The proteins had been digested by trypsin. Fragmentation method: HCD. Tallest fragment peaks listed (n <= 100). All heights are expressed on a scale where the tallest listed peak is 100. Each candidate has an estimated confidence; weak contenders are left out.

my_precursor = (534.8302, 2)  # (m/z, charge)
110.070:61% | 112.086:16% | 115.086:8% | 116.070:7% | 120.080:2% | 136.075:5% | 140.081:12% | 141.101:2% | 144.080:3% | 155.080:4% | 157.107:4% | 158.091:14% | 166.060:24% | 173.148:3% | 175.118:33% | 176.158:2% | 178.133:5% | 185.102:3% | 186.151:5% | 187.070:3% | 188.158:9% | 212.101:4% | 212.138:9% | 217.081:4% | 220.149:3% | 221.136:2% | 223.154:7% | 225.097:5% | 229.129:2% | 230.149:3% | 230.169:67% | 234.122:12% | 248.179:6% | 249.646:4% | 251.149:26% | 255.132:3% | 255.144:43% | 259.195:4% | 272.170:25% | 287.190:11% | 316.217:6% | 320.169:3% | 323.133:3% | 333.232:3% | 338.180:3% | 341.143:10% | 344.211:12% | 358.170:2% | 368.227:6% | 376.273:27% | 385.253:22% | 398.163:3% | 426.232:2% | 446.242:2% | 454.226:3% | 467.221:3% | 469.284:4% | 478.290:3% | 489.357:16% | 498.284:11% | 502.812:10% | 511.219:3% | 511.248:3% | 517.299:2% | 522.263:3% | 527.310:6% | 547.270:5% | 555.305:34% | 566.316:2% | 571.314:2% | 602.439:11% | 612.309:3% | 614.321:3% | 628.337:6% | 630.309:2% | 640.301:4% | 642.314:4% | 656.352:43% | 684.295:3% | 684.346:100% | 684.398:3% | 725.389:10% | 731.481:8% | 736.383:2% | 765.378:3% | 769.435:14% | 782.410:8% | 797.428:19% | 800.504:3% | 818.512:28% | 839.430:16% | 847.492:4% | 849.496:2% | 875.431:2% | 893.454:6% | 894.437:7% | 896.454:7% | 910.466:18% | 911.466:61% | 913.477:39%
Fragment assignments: y1 at 376.273 | y2 at 489.357 | y3 at 602.439 | y4 at 731.481 | y5 at 818.512 | y6 2+ at 478.290 | b2 at 251.149 | b3 at 338.180 | b4 at 467.221 | y5-H2O at 800.504 | y6-H2O 2+ at 469.284 | b3-H2O at 320.169 | a2 at 223.154 | immonium H at 110.070 | whole tag at 230.169
Best match: IHSEILK(tmt) [85%]
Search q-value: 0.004; Observed mass: 1067.646 Da